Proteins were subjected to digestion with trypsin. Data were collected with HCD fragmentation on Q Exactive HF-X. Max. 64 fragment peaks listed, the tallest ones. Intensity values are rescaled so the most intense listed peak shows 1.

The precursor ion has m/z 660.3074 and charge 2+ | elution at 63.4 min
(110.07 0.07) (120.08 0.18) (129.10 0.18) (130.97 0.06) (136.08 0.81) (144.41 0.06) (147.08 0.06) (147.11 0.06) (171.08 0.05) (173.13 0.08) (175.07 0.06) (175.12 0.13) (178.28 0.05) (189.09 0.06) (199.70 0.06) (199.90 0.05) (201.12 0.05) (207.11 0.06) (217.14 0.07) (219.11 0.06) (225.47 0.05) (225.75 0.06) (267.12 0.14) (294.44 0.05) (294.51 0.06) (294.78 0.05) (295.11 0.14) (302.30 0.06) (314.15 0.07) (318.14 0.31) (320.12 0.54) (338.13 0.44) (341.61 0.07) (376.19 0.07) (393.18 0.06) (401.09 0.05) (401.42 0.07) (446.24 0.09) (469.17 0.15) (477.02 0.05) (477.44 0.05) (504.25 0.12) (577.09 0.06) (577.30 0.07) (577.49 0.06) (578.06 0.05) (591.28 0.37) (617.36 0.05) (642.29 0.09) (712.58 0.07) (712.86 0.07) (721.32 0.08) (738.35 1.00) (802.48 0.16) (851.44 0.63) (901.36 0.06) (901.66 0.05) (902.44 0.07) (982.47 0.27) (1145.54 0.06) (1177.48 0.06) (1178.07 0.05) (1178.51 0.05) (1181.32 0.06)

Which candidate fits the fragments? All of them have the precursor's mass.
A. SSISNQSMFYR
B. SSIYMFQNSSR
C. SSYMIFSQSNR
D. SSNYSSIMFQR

C

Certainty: 99%
Annotation:
120.08,imm F
136.08,imm Y
147.08,a(2)
175.07,b(2)
175.12,y(1)
267.12,YM-CO internal
295.11,YM internal
320.12,b(3)-H2O
338.13,b(3)
376.19,y(3)
469.17,b(4)
504.25,y(4)
591.28,y(5)
721.32,y(6)-NH3
738.35,y(6)
851.44,y(7)
982.47,y(8)
1145.54,y(9)